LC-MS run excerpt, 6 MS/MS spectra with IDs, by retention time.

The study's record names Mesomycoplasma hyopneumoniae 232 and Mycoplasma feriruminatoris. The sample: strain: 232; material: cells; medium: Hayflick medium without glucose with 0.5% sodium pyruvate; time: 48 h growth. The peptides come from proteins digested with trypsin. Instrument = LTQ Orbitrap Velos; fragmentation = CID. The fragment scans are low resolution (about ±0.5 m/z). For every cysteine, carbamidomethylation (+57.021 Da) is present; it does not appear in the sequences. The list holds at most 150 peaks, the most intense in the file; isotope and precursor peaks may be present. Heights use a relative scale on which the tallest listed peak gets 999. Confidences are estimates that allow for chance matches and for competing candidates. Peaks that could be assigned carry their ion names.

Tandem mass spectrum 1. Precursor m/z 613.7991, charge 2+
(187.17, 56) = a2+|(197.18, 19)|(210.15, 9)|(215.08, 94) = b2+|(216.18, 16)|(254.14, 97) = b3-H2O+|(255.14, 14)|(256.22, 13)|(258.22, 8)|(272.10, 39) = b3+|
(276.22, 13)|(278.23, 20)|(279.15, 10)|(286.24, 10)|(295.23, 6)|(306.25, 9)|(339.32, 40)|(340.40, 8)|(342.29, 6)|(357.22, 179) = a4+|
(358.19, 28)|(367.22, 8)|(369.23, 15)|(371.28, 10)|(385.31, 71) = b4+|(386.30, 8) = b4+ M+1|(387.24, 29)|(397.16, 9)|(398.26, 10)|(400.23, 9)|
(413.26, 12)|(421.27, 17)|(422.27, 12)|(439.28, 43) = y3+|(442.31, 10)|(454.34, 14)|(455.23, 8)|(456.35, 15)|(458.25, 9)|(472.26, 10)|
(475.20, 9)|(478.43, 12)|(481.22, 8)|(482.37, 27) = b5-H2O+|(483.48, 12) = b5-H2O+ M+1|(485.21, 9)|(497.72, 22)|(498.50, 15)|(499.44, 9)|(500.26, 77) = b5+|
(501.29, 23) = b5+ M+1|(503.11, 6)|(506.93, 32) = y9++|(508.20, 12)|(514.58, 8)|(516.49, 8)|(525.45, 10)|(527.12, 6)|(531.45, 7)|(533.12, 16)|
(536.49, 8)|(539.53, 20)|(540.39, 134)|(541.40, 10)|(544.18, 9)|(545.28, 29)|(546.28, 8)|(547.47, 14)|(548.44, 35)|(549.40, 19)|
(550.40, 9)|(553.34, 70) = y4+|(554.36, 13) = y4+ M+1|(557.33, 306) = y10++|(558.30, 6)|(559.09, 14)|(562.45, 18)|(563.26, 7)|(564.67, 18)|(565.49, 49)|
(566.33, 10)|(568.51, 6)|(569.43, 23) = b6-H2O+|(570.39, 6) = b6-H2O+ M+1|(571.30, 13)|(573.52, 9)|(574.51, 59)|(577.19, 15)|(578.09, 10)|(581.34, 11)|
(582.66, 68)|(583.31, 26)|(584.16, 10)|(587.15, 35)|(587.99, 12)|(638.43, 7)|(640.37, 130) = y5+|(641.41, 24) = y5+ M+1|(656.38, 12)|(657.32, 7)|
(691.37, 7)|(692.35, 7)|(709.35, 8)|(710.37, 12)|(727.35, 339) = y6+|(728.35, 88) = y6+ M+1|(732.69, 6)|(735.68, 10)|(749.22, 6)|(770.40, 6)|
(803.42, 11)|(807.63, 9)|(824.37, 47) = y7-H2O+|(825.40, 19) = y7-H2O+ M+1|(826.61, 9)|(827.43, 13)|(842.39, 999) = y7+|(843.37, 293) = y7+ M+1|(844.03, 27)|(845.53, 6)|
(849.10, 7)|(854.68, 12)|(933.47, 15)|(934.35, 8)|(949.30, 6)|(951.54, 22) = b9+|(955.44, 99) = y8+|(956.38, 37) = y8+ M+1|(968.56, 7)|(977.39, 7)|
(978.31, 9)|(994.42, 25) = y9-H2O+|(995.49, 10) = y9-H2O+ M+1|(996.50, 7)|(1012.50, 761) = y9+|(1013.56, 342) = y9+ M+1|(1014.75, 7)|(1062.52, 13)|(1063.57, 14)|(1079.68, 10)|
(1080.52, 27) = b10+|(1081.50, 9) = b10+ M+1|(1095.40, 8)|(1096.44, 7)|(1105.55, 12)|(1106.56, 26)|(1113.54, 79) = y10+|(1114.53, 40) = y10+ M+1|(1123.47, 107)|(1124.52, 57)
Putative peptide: LTGIDSSNYEK (very strong)
Modified residues: none | Share of listed intensity explained: 72%

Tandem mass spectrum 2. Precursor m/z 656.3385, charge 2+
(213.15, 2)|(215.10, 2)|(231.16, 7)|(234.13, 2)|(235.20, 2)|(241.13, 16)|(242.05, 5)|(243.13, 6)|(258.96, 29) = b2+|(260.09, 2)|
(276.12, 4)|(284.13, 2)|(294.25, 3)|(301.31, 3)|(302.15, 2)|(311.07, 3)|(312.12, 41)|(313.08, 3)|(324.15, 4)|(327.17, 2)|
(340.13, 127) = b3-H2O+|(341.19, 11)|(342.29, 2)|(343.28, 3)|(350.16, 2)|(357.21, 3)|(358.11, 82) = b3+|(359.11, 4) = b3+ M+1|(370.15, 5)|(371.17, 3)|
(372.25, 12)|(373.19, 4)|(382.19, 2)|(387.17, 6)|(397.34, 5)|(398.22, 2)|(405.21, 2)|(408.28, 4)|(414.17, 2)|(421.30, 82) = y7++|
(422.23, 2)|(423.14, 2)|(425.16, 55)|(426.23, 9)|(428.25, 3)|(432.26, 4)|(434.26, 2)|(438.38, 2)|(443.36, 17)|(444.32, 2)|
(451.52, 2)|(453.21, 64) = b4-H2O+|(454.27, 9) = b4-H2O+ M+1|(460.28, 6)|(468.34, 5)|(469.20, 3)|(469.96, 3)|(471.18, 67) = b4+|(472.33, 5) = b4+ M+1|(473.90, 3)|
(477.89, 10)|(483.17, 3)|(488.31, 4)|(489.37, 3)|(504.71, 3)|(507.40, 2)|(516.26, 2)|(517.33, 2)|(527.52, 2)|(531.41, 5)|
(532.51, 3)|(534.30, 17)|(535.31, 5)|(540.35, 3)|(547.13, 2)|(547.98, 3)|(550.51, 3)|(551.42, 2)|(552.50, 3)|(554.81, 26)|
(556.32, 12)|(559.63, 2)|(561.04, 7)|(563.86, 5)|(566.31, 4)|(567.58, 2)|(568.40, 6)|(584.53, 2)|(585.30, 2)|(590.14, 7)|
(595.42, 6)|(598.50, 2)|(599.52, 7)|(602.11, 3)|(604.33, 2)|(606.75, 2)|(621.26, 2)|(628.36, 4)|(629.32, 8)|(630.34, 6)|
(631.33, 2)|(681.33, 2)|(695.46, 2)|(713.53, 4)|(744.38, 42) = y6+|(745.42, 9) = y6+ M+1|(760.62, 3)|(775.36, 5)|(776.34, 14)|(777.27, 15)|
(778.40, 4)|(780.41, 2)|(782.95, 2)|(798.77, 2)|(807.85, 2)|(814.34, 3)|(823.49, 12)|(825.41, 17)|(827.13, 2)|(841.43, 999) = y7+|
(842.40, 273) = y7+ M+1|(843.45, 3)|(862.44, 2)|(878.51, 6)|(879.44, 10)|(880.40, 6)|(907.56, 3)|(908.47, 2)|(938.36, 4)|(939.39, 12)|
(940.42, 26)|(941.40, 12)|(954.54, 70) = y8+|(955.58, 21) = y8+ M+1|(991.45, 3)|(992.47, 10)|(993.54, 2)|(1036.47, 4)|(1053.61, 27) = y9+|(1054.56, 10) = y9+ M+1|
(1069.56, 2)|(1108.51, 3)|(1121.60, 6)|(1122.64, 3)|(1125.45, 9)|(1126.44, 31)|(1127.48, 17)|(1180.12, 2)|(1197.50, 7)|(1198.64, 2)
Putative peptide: EEVLPPLEEEK (very strong)
Modified residues: none | Share of listed intensity explained: 72%

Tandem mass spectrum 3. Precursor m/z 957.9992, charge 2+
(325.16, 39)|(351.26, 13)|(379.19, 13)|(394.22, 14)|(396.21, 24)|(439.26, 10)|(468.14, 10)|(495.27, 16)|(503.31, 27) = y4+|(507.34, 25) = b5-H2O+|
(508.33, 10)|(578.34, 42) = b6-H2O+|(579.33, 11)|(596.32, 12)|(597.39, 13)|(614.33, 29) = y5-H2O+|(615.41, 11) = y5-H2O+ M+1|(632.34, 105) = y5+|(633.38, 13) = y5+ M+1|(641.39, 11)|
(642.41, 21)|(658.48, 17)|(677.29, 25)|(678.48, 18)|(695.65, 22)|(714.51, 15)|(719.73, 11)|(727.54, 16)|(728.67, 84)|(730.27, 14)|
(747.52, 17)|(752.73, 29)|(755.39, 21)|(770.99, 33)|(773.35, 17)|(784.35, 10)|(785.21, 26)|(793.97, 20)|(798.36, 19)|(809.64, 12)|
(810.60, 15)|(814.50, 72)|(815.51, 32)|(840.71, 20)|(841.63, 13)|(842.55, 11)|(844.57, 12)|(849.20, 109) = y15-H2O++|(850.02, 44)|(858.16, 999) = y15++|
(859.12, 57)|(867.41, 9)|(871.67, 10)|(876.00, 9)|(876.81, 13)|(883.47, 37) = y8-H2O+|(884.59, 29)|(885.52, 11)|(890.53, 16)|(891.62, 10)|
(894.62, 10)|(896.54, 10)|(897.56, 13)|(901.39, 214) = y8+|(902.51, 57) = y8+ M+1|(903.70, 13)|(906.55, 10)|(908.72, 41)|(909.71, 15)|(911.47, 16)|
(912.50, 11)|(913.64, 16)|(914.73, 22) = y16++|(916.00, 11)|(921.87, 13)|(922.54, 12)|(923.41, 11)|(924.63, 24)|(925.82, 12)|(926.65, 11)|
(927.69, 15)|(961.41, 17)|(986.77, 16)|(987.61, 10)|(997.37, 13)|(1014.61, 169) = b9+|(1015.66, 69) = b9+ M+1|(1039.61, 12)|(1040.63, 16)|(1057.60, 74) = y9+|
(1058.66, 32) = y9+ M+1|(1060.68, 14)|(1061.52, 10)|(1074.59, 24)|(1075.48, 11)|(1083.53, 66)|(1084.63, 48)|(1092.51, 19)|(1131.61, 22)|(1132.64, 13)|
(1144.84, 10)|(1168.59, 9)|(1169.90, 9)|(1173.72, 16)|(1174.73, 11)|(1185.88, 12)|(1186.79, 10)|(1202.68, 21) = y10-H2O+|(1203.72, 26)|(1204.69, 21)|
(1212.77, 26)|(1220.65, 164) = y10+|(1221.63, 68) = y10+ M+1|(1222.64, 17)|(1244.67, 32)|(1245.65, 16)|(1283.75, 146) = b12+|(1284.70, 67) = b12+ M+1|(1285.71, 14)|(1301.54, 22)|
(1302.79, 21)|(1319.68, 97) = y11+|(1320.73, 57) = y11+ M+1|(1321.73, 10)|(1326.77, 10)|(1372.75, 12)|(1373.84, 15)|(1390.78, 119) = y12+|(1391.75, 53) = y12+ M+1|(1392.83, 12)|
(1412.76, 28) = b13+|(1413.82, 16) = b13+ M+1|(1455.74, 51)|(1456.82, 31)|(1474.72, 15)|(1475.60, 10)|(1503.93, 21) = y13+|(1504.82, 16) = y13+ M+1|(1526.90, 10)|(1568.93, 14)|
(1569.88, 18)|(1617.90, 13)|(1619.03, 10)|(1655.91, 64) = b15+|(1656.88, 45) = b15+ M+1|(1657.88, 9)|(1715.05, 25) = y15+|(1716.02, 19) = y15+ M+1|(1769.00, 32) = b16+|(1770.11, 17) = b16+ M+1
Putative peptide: SLPNLAVYRPGDENELK (very strong)
Modified residues: none | Share of listed intensity explained: 60%

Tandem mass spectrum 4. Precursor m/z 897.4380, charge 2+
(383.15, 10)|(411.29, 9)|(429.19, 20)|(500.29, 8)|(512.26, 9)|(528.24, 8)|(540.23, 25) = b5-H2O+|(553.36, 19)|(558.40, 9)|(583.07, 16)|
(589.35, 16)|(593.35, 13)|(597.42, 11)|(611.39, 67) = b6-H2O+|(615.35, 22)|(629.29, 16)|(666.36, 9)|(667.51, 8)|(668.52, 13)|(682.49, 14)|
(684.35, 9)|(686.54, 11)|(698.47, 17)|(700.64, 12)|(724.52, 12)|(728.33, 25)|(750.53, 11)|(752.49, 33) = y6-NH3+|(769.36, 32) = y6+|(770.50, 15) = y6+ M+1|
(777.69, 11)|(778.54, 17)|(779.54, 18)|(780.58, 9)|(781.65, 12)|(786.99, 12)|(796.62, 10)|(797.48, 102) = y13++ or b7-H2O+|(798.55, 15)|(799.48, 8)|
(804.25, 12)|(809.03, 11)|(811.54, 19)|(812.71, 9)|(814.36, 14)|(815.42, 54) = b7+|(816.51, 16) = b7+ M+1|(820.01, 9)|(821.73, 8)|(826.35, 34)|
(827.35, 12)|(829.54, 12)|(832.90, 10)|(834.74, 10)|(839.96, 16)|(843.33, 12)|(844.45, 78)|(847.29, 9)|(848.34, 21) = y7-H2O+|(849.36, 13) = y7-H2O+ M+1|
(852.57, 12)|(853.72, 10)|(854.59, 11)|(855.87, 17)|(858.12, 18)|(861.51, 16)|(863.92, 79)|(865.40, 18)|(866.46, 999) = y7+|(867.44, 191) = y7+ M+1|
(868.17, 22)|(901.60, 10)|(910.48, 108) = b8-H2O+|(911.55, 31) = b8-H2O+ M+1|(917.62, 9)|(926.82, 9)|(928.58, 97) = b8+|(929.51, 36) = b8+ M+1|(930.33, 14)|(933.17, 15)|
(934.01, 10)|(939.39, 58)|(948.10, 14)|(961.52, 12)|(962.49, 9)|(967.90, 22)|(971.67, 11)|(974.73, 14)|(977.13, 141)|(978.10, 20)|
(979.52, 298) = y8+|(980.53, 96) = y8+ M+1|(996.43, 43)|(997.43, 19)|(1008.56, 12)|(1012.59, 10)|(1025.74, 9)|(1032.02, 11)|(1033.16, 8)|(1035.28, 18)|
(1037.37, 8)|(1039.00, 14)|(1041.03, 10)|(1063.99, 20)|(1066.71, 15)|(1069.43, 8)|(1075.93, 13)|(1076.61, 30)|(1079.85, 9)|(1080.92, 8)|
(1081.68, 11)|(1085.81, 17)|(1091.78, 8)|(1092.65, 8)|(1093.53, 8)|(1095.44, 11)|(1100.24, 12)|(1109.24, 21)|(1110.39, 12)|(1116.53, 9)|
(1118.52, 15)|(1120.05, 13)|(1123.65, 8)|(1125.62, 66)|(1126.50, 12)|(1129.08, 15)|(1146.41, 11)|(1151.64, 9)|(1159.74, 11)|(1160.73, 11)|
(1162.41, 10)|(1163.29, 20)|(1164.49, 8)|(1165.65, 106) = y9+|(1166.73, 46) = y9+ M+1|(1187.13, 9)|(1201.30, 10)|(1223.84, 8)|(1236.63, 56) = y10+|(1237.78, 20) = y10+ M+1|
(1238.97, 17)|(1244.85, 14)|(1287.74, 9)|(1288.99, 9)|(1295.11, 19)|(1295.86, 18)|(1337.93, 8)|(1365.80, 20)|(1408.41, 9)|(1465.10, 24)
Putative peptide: TVDLEAWLPSENTYR (very strong)
Modified residues: none | Share of listed intensity explained: 55%

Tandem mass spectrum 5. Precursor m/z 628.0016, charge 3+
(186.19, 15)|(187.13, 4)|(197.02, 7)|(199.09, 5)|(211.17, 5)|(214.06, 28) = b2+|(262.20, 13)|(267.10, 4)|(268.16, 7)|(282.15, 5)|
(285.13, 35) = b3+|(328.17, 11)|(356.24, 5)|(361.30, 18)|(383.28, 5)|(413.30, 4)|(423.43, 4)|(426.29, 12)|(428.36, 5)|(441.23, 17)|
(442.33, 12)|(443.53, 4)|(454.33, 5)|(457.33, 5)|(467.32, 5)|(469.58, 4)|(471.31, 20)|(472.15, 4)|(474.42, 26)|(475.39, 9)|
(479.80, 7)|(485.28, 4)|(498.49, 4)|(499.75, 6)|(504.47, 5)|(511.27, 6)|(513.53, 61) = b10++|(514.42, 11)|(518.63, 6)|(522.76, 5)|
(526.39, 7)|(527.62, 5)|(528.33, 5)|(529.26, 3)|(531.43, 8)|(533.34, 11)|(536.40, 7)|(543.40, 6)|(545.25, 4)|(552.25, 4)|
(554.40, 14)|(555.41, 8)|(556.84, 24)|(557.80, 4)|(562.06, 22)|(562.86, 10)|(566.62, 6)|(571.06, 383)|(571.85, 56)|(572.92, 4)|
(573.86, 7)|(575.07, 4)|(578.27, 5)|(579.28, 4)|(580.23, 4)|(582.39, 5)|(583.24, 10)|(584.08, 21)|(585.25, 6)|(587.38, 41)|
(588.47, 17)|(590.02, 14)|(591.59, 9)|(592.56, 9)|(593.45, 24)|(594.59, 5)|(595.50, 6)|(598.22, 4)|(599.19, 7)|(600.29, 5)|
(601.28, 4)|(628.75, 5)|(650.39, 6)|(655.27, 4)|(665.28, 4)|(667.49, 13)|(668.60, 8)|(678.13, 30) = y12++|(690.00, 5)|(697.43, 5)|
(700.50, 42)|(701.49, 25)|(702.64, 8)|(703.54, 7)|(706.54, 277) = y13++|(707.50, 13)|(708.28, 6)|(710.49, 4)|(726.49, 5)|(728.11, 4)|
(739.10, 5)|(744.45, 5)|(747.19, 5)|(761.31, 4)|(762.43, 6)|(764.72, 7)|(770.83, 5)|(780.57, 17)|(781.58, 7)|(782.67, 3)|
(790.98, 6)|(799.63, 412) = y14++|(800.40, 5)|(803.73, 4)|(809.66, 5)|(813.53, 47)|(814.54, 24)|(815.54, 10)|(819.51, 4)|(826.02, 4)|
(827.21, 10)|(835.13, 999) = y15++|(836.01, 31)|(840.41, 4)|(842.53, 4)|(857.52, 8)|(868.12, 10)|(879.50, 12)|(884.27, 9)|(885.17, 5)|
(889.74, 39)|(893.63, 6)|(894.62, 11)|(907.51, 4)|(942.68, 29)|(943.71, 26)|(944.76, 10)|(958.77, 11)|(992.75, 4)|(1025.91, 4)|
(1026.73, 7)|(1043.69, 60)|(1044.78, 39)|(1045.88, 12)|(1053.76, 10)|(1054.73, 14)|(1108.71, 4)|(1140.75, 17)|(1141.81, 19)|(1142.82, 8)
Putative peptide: NVAWGPDAITLEHFALK (strong)
Modified residues: none | Share of listed intensity explained: 50%

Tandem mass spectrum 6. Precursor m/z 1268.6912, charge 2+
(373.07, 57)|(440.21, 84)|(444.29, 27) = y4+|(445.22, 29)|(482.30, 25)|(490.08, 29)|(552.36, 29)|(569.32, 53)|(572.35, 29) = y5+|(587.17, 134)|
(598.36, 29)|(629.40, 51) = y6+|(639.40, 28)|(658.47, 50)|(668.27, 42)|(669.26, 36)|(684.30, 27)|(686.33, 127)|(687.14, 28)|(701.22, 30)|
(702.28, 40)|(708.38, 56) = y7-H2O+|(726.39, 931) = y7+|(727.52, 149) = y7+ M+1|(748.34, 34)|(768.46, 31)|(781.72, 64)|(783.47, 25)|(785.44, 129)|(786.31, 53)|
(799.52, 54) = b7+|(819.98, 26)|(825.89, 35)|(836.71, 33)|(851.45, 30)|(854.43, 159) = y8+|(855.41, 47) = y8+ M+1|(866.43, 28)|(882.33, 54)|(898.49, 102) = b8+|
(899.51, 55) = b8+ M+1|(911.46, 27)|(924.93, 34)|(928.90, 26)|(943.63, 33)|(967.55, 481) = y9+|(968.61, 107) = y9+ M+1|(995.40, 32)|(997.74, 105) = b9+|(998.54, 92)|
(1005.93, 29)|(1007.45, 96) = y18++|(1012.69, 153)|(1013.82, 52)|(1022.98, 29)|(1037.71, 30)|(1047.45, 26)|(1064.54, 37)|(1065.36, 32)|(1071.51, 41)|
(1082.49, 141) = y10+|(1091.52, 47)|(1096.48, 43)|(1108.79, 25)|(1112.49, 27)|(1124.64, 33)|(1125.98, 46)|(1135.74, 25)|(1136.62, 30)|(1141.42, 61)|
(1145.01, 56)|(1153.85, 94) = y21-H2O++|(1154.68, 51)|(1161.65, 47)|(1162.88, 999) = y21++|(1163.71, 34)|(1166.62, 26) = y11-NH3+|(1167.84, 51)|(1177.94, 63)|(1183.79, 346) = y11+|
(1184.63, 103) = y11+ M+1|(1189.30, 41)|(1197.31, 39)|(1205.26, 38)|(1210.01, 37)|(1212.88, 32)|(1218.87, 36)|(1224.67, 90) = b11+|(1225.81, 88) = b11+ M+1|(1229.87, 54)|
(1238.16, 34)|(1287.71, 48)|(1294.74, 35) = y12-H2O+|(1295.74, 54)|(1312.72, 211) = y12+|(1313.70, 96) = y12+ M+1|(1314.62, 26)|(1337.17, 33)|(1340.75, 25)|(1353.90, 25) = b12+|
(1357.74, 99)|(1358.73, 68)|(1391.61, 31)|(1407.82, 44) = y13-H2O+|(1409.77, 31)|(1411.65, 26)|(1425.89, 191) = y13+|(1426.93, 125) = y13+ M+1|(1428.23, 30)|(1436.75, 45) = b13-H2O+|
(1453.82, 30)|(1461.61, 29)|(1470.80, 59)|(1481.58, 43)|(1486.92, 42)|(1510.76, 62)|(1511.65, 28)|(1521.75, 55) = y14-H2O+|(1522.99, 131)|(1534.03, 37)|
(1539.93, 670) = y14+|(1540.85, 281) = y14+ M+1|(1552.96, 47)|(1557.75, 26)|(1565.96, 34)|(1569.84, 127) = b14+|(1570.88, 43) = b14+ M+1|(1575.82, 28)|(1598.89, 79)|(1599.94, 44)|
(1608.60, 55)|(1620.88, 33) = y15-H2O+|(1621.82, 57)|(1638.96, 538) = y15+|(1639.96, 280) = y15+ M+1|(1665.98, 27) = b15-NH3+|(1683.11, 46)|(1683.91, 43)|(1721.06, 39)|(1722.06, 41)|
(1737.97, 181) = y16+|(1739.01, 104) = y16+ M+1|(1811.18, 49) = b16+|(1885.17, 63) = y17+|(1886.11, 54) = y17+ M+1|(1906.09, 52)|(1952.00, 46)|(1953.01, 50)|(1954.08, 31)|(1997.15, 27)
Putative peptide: LVPVDQFVVNLETDLKPGQAPEK (very strong)
Modified residues: none | Share of listed intensity explained: 62%